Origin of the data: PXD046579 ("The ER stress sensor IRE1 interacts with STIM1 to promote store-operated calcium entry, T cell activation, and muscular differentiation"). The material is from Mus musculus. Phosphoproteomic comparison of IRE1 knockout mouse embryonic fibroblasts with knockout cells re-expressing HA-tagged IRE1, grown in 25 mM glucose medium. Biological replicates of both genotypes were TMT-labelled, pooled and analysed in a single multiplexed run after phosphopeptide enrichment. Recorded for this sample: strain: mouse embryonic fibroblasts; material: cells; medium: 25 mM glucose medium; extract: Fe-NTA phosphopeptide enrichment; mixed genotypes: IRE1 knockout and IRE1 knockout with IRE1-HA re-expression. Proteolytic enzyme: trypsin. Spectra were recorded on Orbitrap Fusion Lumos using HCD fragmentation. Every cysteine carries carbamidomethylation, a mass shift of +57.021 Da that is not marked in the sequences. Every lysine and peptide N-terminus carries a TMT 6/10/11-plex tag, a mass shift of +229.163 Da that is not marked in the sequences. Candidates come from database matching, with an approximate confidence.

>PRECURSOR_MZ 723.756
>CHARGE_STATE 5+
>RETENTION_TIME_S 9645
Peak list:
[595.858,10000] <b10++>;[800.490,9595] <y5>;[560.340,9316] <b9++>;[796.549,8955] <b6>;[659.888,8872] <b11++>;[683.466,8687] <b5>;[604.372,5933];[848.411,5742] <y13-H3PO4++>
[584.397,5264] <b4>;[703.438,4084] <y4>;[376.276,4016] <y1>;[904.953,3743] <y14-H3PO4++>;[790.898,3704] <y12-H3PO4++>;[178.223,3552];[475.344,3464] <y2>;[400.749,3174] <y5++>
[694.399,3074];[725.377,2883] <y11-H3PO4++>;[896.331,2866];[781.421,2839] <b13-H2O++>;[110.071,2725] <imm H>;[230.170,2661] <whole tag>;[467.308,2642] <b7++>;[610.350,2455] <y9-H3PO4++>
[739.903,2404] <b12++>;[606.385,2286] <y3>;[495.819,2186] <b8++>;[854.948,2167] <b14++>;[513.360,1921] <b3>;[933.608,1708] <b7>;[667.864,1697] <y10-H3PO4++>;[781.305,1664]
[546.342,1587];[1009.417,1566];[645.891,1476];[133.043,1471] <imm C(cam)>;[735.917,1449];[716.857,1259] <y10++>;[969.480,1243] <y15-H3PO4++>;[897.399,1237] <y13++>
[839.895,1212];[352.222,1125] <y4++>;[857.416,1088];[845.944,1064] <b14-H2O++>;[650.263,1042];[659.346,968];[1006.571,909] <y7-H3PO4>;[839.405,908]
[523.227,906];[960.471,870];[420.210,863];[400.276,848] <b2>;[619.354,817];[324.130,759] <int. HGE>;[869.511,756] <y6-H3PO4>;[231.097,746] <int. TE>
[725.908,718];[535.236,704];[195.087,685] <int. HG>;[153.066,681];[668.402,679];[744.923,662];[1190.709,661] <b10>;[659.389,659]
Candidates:
#1 LGLAVIHGEAQCTELDMDDGRHS(+79.97)PPMVK | high
Modifications: phosphorylation on S23
Matched intensity: 79%
Bond coverage: 19 of 27
Protein: Phosphoribosyl pyrophosphate synthase-associated protein 1 (Prpsap1, Q9D0M1)
Protein's organism: Mus musculus
Order not shown by the fragments: L1-G2, T13-E14, D16-D18, D19-S23